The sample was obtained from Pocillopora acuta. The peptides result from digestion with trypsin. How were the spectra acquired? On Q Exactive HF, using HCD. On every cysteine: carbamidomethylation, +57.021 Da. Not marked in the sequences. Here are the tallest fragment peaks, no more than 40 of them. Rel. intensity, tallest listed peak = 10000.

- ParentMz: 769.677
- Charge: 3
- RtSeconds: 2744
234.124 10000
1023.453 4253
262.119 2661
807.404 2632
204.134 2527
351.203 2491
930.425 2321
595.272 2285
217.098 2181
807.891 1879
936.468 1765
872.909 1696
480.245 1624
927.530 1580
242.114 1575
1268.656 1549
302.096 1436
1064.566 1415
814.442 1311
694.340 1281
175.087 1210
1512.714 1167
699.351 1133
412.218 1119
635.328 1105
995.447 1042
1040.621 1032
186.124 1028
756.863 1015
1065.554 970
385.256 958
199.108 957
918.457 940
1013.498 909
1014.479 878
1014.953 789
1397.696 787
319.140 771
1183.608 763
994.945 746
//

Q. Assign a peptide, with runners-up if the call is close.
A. NFGEDMTDEGFKELVDEFGK (prob. 0.99)

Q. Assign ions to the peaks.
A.
186.12	y2-H2O
204.13	y2
234.12	a2
262.12	b2
302.10	int(GED)
319.14	b3
351.20	y3
480.25	y4
595.27	y5
694.34	y6
699.35	y12++
756.86	y13++
872.91	y15++
918.46	y8-H2O
930.43	y16++
936.47	y8
994.95	y17++
995.45	y17++ isotope
1023.45	y18++
1064.57	y9
1268.66	y11
1397.70	y12
1512.71	y13

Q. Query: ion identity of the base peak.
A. m/z 234.124 is a2: the first 2 residues (NF), charge 1+, minus CO.